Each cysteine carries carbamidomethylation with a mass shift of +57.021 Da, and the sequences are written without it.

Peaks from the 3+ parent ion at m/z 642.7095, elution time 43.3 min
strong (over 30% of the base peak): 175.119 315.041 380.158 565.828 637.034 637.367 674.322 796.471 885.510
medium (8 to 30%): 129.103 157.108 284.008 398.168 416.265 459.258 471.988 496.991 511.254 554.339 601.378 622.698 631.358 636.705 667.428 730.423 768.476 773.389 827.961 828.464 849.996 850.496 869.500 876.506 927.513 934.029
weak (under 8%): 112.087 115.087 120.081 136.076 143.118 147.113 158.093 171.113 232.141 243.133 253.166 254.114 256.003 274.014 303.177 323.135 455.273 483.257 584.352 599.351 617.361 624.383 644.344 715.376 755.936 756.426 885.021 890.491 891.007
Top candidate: RAAGVVLEMIREGKIAGR - 0.99
Molecular formula: C82H148N28O23S
Share of listed intensity explained: 54%
Bonds covered: 13 of 17
Residues whose order the peaks leave open: A3-V5, I10-R11, G13-K14
Peak annotations:
112.087  immonium R-NH3
157.108  y1-H2O
158.093  y1-NH3
175.119  y1
232.141  y2
303.177  y3
416.265  y4
455.273  b5
554.339  b6
565.828  y10++
584.352  y6-NH3
601.378  y6
636.705  p-H2O+++
637.034  p-NH3+++
637.367  p-NH3+++ iso1
667.428  b7
730.423  y7
755.936  b14++
768.476  a8
796.471  b8
849.996  y16++
850.496  y16++ iso1
869.500  y8-NH3
876.506  b17++
885.510  y17++
927.513  b9

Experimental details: Sample source (organism): Homo sapiens. The protease used was trypsin. The spectra were recorded with HCD fragmentation.